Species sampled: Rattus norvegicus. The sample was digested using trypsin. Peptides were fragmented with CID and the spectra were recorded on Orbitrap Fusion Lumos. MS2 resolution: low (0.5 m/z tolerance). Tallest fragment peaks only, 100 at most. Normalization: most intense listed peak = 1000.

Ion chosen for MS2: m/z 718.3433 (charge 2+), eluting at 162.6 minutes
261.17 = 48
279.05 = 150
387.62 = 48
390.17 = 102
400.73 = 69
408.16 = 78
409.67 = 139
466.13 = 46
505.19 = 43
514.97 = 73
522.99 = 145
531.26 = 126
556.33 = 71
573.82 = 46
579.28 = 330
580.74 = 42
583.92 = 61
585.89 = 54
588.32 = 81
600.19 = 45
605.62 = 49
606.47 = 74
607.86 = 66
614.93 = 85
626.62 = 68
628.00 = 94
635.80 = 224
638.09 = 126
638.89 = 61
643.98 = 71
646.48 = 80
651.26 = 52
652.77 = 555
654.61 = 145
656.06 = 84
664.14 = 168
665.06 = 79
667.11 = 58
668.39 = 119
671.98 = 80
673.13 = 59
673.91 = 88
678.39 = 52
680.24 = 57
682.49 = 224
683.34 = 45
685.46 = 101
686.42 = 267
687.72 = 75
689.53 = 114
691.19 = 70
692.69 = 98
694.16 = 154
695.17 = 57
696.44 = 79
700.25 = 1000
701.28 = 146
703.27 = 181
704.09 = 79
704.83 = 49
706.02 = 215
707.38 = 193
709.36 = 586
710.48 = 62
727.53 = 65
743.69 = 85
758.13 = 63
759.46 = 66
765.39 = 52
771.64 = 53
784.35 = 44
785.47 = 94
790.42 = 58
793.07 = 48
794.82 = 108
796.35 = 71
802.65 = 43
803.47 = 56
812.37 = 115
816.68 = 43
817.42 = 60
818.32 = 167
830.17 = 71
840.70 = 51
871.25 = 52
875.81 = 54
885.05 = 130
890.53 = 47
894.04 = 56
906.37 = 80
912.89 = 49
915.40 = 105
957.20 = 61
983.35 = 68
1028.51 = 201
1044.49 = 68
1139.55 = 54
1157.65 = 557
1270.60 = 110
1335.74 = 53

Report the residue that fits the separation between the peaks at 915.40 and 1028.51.
Difference 113.11, in line with leucine or isoleucine (L/I) (residue mass 113.08).

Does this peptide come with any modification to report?
Yes. Modification(s): a TMT 6/10/11-plex tag on the N-terminus and oxidation on M10.

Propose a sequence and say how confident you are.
{"(tmt)-TAEDGPDLEM(ox)L": 0.99}

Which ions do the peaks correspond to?
261.17 (y2-H2O); 279.05 (y2); 390.17 (y3-H2O); 408.16 (y3); 531.26 (b3); 703.27 (b5); 704.09 (b5 isotope); 709.36 (precursor-H2O++); 790.42 (y7); 915.40 (b7); 1028.51 (b8); 1139.55 (b9-H2O); 1157.65 (b9)

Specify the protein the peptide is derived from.
Peptidyl-prolyl cis-trans isomerase FKBP8 (Fkbp8, Q3B7U9), residues 193 to 203.

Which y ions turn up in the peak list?
y2, y3 and y7.

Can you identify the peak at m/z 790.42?
m/z 790.42 is y7: the last 7 residues (GPDLEML), charge 1+.